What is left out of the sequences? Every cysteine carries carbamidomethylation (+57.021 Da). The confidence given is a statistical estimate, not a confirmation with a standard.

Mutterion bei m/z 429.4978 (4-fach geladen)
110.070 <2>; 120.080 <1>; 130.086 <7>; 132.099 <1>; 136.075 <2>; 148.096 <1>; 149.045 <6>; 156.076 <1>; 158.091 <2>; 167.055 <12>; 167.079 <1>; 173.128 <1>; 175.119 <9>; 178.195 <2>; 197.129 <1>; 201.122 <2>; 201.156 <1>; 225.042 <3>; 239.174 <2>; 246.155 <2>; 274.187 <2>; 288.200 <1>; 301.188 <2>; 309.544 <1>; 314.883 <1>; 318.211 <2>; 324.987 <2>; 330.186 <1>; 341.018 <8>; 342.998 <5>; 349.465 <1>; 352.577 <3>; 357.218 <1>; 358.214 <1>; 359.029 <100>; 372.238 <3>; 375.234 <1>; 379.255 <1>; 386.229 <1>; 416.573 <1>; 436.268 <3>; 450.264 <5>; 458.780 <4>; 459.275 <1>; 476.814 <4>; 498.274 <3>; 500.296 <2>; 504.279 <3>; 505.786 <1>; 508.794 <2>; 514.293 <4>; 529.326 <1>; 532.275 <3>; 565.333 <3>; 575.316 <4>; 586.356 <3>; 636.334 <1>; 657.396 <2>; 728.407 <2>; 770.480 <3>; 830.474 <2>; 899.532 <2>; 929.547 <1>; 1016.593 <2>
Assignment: K(me2)EK(me2)ESLQQLAEVTR
Chance of being right: 0.20
Close rivals: (me2)-KEK(me2)ESLQQLAEVTR (0.20); other (0.60)
Observed mass: 1713.962 Da
Assigned peaks under the best match: y(1)-NH3 at 158.091; y(1) at 175.119; y(3) at 375.234; b(7)^2 at 450.264; y(4) at 504.279; b(8)^2 at 514.293; y(5) at 575.316

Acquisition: The analysed material came from Mus musculus. The study asks which neuronal proteins are proteolytically processed during glutamate-induced excitotoxicity, using N-terminomics (TAILS) on cultured mouse cortical neurons. Untreated neurons and neurons treated with 100 µM glutamate, with or without 20 µM calpeptin, for 30 or 240 min were differentially dimethyl-labelled and combined 1:1, in three biological replicates. These runs appear to be fractions of a calpeptin plus glutamate, 240 min, replicate 3 mix. RIPA lysates, acetone precipitation, reduction/alkylation, light/heavy formaldehyde dimethylation, 1:1 mixing, trypsin digestion, polyglycerol-aldehyde negative selection of N-terminal peptides (TAILS), SDB-RPS desalting, fractionation, LC-MS/MS on LTQ-Orbitrap. Sample details: strain: C57BL/6; material: primary cortical neurons (embryonic, 7 days in vitro); medium: neurobasal medium with B27; extract: N-terminal peptide enrichment (TAILS); fraction: fraction 1. The protease used was trypsin. The instrument was LTQ Orbitrap, and the fragmentation method was HCD.